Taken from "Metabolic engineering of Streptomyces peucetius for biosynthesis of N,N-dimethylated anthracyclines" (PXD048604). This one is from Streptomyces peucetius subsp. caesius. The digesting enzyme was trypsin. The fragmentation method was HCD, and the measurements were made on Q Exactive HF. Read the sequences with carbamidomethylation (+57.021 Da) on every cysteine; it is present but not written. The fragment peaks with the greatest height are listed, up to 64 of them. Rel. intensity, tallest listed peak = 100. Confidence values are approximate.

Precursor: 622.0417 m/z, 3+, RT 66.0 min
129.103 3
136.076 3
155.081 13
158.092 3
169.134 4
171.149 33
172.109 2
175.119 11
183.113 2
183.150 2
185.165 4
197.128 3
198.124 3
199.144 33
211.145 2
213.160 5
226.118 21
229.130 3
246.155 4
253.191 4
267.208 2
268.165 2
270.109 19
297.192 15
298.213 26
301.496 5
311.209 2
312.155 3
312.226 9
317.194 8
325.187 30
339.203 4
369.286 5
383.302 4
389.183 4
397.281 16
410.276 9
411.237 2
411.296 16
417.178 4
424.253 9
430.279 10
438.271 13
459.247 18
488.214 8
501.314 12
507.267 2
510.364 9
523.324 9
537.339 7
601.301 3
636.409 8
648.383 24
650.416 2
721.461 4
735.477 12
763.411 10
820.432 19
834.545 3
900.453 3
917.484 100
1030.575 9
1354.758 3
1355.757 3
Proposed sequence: VVVVLPGAVLPGDFAIAAR [0.99]
PTMs: none | Molecular formula: C88H146N22O22 | Calculated monoisotopic mass: 1863.0982 Da | Intensity explained: 82% | Cleavages seen: 15 of 18 | Organism: Streptomyces peucetius | Residues whose order the peaks leave open: P6-A8
Peak annotations: 155.08 -> internal PG, 158.09 -> y_1-NH3, 171.15 -> a_2, 175.12 -> y_1, 183.15 -> internal LP-CO, 185.17 -> internal VL-CO, 199.14 -> b_2, 211.15 -> internal LP, 213.16 -> internal VL, 226.12 -> internal PGA, 229.13 -> y_2-NH3, 246.16 -> y_2, 268.17 -> internal LPG, 270.11 -> internal PGD, 298.21 -> b_3, 312.23 -> internal VVL, 317.19 -> y_3, 325.19 -> internal PGAV, 339.20 -> internal LPGA, 369.29 -> a_4, 397.28 -> b_4, 411.30 -> internal VVVL, 417.18 -> internal PGDF, 430.28 -> y_4, 438.27 -> internal PGAVL, 459.25 -> y_9++, 488.21 -> internal PGDFA, 501.31 -> y_5, 510.36 -> b_5, 601.30 -> internal PGDFAI, 648.38 -> y_6, 735.48 -> b_8, 763.41 -> y_7, 820.43 -> y_8, 834.55 -> b_9, 900.45 -> y_9-NH3, 917.48 -> y_9, 1030.58 -> y_10, 1354.76 -> y_14, 1355.76 -> y_14 isotope